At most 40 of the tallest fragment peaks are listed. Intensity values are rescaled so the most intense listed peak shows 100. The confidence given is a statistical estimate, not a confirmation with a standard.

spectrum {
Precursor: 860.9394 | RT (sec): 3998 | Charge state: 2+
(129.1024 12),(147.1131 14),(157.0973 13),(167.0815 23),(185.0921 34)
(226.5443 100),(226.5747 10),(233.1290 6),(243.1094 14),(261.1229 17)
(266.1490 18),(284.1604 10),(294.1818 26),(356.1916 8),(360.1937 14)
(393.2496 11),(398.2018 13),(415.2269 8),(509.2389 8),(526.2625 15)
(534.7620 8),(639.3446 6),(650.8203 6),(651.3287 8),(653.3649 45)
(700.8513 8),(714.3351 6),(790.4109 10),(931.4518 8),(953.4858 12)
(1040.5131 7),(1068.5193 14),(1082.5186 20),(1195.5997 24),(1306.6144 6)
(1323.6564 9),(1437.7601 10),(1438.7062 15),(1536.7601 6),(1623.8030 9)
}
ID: PSVNQIEYHPYVFK (99%)
Modifications: none
Formula: C82H117N19O22
Theoretical neutral mass: 1719.8621 Da
Protein match: NADP-dependent oxidoreductase domain-containing protein (FOMPIDRAFT_1024563, S8DZX5)
Peptide ends: one end was not made by the enzyme
Order not shown by the fragments: P10-Y11
Fragment annotation: 129.1024 y1-H2O | 147.1131 y1 | 157.0973 a2 | 167.0815 b2-H2O | 185.0921 b2 | 233.1290 int. PY-CO | 243.1094 int. NQ | 261.1229 int. PY | 266.1490 b3-H2O | 284.1604 b3 | 294.1818 y2 | 356.1916 int. NQI | 360.1937 int. PYV | 393.2496 y3 | 398.2018 b4 | 509.2389 b5-NH3 | 526.2625 b5 | 534.7620 b9++ | 639.3446 b6 | 653.3649 y5 | 790.4109 y6 | 931.4518 b8 | 953.4858 y7 | 1040.5131 a9 | 1068.5193 b9 | 1082.5186 y8 | 1195.5997 y9 | 1323.6564 y10 | 1536.7601 y12 | 1623.8030 y13

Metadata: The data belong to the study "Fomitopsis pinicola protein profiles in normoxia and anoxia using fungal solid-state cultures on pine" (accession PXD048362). Species: Fomitopsis pinicola. The proteins underwent trypsin digestion. The mass spectrometer used for acquisition was Orbitrap Exploris 480.